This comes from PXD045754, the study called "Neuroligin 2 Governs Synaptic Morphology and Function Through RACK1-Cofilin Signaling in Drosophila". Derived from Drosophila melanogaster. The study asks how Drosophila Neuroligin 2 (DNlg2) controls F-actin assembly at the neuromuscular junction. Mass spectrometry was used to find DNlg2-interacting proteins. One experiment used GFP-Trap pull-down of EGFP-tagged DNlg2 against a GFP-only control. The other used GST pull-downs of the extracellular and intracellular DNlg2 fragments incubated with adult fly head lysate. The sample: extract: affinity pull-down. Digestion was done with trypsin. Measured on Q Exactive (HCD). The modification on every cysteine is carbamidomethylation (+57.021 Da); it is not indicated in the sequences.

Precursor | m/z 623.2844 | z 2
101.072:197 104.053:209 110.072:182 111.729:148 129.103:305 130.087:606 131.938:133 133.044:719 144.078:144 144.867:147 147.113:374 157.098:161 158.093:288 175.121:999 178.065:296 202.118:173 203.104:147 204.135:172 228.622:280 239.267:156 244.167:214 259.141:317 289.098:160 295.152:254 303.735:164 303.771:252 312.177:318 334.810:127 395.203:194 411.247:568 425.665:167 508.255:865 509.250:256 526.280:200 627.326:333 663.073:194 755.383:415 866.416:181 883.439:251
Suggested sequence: TTCQQTDVHR
Confidence in the match: near certain
Not ruled out: none
Monoisotopic mass: 1244.5568 Da; Precursor mass error: -2.0 ppm; Intensity explained: 56%; Bonds covered: 8 of 9; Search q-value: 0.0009; From protein: carnitine O-palmitoyltransferase (whd, Q9V3K9); Position in protein: 737-746; Organism: Drosophila melanogaster; Observed mass: 1244.554 Da
Fragment ions: 101.072 [immonium Q], 110.072 [immonium H], 133.044 [immonium C(cam)], 158.093 [y_1-NH3], 175.121 [y_1], 203.104 [b_2], 289.098 [CQ internal], 295.152 [y_2-NH3], 312.177 [y_2], 411.247 [y_3], 508.255 [y_4-H2O], 509.250 [y_4-NH3], 526.280 [y_4], 627.326 [y_5], 755.383 [y_6], 866.416 [y_7-NH3], 883.439 [y_7]